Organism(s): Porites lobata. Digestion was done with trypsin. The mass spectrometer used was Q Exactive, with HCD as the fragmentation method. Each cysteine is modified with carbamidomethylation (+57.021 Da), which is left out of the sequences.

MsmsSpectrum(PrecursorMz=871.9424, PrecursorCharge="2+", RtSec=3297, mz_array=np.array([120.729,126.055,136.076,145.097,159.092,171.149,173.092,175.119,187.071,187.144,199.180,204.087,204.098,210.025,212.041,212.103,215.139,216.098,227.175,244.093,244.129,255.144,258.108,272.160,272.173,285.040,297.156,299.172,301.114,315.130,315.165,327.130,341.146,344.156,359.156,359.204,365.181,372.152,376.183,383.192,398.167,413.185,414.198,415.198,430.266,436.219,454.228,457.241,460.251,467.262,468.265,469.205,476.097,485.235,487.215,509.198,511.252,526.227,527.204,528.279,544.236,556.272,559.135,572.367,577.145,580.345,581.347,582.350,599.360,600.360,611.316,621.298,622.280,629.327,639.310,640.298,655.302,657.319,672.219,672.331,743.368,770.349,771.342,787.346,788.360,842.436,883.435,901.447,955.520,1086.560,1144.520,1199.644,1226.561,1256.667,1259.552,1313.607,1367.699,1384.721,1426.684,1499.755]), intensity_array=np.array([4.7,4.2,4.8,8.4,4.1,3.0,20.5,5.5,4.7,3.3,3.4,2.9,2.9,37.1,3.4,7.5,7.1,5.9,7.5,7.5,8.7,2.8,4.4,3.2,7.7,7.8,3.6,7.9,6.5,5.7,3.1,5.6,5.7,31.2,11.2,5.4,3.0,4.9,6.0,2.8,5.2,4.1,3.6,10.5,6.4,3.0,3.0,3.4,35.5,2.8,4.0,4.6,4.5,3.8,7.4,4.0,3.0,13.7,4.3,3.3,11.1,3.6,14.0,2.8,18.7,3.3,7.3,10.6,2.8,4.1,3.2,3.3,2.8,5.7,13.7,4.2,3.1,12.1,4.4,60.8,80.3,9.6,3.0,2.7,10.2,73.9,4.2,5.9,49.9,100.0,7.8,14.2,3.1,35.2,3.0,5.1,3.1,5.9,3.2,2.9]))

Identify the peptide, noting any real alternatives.
TAADQGIMIVAPDTSPR
Certainty: confident

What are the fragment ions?
a2 (145.10) | b2 (173.09) | y1 (175.12) | int AD (187.07) | int DQ-CO (216.10) | int DQ (244.09) | b3 (244.13) | y2-NH3 (255.14) | int AAD (258.11) | y2 (272.17) | int QGI (299.17) | int DQG (301.11) | int ADQ (315.13) | b4-H2O (341.15) | b4 (359.16) | y3 (359.20) | int ADQG (372.15) | int VAPD (383.19) | int DQGI (414.20) | y4 (460.25) | b5-H2O (469.21) | b5 (487.22) | b6-H2O (526.23) | b6-NH3 (527.20) | b6 (544.24) | a7 (629.33) | b7-H2O (639.31) | b7-NH3 (640.30) | y6-NH3 (655.30) | b7 (657.32) | y6 (672.33) | y7 (743.37) | b8-H2O (770.35) | b8 (788.36) | y8 (842.44) | b9-H2O (883.44) | b9 (901.45) | y9 (955.52) | y10 (1086.56) | y11 (1199.64) | y12 (1256.67) | y13-NH3 (1367.70) | y13 (1384.72) | y14 (1499.76)

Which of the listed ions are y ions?
y1, y2, y3, y4, y6, y7, y8, y9, y10, y11, y12, y13 and y14.

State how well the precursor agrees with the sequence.
Using the theoretical m/z of 871.9407, one obtains an error of +1.9 ppm.